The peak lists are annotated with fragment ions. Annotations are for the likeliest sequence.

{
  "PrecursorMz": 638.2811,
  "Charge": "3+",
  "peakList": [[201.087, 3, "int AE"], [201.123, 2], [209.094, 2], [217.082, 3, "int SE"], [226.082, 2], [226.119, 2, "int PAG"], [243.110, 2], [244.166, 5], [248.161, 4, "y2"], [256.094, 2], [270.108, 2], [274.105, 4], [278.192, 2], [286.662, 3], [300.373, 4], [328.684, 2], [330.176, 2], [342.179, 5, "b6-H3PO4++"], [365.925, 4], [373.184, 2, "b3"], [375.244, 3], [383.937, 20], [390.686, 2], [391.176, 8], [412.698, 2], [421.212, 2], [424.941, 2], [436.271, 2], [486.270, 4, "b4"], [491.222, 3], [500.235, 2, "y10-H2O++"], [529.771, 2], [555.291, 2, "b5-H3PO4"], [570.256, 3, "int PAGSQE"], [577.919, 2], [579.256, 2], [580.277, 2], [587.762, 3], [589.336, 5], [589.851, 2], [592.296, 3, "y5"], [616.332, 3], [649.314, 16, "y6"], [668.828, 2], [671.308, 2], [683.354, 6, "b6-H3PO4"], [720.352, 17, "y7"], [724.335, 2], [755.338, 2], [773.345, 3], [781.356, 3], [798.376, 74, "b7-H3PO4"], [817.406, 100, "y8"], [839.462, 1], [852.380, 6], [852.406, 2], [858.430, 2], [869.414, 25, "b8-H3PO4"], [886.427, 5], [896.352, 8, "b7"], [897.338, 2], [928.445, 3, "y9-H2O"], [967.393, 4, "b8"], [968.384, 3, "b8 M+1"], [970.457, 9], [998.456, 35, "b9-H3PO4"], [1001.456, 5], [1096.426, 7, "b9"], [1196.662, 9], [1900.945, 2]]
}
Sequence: RSELS[Phospho]QDAEPAGSQETK
Estimated confidence: very strong, 99%
Not ruled out: nothing close
Modified residues: phosphorylation on S5 | Calculated monoisotopic mass: 1911.8211 Da | Precursor error: +0.2 ppm | Intensity explained: 68% | Bond coverage: 9 of 16 | Protein's organism: Homo sapiens | Observed mass: 1911.821 Da | Order taken from the database: R1-E3, S5-D7, S13-E15, T16-K17

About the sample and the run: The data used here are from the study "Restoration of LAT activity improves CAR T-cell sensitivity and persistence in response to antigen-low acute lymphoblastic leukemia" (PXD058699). Sample: Homo sapiens. Proteolysis was carried out with trypsin. Acquisition instrument: Q Exactive HF-X. Fragments with a clear isotope pattern were recalculated as singly charged ions.